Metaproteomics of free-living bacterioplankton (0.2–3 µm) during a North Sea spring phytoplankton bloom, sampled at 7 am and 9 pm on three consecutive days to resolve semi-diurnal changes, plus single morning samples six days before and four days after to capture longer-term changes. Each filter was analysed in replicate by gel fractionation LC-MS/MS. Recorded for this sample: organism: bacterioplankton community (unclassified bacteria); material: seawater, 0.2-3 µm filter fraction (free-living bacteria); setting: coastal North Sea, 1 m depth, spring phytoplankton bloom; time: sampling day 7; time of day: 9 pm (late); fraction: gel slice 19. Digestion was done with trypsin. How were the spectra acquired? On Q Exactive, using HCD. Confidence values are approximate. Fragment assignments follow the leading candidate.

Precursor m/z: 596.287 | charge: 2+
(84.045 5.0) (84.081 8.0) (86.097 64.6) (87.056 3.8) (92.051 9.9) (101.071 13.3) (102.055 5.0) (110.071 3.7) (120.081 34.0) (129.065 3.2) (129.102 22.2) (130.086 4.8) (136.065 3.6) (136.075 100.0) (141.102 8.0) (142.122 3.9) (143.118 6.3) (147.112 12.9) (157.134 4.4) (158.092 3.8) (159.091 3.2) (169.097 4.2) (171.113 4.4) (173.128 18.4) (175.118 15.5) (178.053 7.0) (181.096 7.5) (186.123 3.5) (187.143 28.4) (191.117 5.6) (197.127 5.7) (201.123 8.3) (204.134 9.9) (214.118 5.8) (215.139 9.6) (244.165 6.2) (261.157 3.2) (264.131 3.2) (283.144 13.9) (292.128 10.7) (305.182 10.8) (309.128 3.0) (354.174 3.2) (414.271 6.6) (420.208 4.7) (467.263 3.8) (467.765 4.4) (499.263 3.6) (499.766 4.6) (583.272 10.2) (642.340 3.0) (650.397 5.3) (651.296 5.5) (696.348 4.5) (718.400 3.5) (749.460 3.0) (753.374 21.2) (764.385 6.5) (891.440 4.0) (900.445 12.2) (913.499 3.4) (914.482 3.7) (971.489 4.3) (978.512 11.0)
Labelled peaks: [(147.11, "y1 +K"), (305.18, "y3 +SA"), (420.21, "y4 +D"), (583.27, "y5 +Y"), (696.35, "y6 +L"), (753.37, "y7 +G"), (900.45, "y8 +F"), (129.07, "b2 +GA"), (292.13, "b3 +Y"), (129.10, "y1-H2O"), (130.09, "y1-NH3"), (201.12, "y2-NH3"), (101.07, "a2"), (264.13, "a3"), (143.12, "int. GL-CO"), (171.11, "int. GL"), (84.08, "immonium K-NH3"), (86.10, "immonium L/I"), (120.08, "immonium F"), (136.08, "immonium Y")]
Proposed peptides:
1) GAYFGLYDSAK: 99%
Modified residues: none; Elemental formula: C56H78N12O17; Calculated monoisotopic mass: 1190.5608 Da; Share of listed intensity explained: 56%; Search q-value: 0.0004; Observed mass: 1190.559 Da